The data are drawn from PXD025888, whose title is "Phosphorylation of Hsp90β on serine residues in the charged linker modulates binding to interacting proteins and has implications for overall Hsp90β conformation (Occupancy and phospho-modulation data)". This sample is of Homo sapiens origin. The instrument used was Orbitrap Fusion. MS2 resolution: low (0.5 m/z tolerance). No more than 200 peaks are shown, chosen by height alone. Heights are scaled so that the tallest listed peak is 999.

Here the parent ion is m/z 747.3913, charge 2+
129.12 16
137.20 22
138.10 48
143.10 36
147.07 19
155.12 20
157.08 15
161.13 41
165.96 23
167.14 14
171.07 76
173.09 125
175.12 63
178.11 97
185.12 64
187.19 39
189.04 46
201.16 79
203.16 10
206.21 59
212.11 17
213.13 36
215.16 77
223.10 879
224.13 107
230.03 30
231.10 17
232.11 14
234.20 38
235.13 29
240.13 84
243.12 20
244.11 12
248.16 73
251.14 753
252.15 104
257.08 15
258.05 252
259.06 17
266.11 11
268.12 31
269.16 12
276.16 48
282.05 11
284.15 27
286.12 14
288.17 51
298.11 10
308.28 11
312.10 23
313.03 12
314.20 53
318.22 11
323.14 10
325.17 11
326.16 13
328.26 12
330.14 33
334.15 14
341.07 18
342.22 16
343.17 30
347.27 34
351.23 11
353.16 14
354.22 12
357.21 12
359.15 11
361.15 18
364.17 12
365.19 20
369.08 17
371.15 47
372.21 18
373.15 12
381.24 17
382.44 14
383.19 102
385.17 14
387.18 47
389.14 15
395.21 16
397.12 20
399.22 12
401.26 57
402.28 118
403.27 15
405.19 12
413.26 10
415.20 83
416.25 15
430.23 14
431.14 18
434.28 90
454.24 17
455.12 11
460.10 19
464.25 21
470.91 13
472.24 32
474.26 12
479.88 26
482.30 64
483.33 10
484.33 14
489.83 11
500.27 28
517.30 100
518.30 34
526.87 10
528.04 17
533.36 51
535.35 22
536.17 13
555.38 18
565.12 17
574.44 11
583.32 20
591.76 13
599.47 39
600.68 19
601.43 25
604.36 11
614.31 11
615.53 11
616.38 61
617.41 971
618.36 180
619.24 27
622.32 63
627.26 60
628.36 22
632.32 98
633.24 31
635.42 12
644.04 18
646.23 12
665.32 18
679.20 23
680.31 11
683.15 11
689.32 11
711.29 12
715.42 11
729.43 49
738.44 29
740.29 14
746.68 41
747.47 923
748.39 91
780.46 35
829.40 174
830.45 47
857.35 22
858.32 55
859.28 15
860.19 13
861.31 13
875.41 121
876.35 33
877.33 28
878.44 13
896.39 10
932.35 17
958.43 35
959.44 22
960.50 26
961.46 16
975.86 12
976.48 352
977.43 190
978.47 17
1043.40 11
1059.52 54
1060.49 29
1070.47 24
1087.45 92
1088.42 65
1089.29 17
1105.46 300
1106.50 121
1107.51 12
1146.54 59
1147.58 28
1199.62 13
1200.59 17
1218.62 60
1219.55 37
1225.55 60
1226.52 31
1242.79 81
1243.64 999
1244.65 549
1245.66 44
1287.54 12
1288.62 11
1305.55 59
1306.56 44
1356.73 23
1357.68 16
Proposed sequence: HLPSTEPDPHVVR[+10.0083]
Estimated probability: 0.99
PTMs: a heavy SILAC label on R13
Molecular formula: C59[13C]6H102N16[15N]4O20
Protein match: Heterogeneous nuclear ribonucleoprotein U-like protein 1 (HNRNPUL1, Q9BUJ2)
Measured neutral mass: 1492.768 Da
Stretches of unproven order: P7-D8, P9-H10
Assigned peaks:
185.12	y1
284.15	y2
383.19	y3
617.41	y5
829.40	y7
415.20	y7++
958.43	y8
1059.52	y9
1146.54	y10
1243.64	y11
622.32	y11++
1356.73	y12
251.14	b2
1225.55	y11-H2O
330.14	b3-H2O
223.10	a2
618.36	y5 iso1
830.45	y7 iso1
959.44	y8 iso1
1060.49	y9 iso1
1147.58	y10 iso1
1244.65	y11 iso1
1357.68	y12 iso1